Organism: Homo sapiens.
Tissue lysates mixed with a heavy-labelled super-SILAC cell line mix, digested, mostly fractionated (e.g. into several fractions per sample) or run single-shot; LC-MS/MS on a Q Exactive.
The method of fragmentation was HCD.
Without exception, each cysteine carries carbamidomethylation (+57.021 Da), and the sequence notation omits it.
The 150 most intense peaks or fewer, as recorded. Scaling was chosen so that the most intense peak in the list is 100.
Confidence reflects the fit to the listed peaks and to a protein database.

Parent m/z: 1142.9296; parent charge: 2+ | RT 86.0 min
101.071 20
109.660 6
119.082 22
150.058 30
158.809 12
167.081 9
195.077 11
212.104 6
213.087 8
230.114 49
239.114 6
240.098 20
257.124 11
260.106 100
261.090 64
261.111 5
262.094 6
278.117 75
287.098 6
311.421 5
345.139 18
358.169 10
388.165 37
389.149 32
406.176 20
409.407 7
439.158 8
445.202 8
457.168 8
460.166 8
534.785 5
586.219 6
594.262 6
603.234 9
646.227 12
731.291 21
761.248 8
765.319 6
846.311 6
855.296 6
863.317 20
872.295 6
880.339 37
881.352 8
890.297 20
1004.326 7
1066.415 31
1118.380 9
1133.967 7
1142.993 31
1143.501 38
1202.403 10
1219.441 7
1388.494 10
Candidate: TQDDGEDENNTWN(deam)GNSTQQM 0.90; alternatively TQDDGEDENNTWNGN(deam)STQQM 0.10
These differ only in where the modification sits.
PTMs: deamidation on N13
Monoisotopic mass: 2283.8458 Da
Mass error: -0.5 ppm
Matched intensity: 74%
Bonds covered: 15 of 19
Source protein: UBX domain-containing protein 4 (UBXN4, Q92575)
Protein positions: 489-508
Protein's organism: Homo sapiens
Order not shown by the fragments: T1-Q2, G5-E6, G14-N15, S16-T17
Labelled peaks (best match): 150.058 (y1+); 278.117 (y2+); 406.176 (y3+); 594.262 (y5+); 765.319 (y7+); 880.339 (y8+); 1066.415 (y9+); 230.114 (b2+); 345.139 (b3+); 460.166 (b4+); 646.227 (b6+); 761.248 (b7+); 890.297 (b8+); 1004.326 (b9+); 1118.380 (b10+); 1219.441 (b11+); 260.106 (y2-H2O+); 261.090 (y2-NH3+); 388.165 (y3-H2O+); 389.149 (y3-NH3+); 863.317 (y8-NH3+); 212.104 (b2-H2O+); 213.087 (b2-NH3+); 872.295 (b8-H2O+); 1202.403 (b11-NH3+); 1388.494 (b12-NH3+); 257.124 (QQ internal); 287.098 (N(deam)GN internal); 358.169 (TQQ internal); 445.202 (STQQ internal); 101.071 (immonium Q); 261.111 (y2-H2O+ iso1); 262.094 (y2-NH3+ iso1)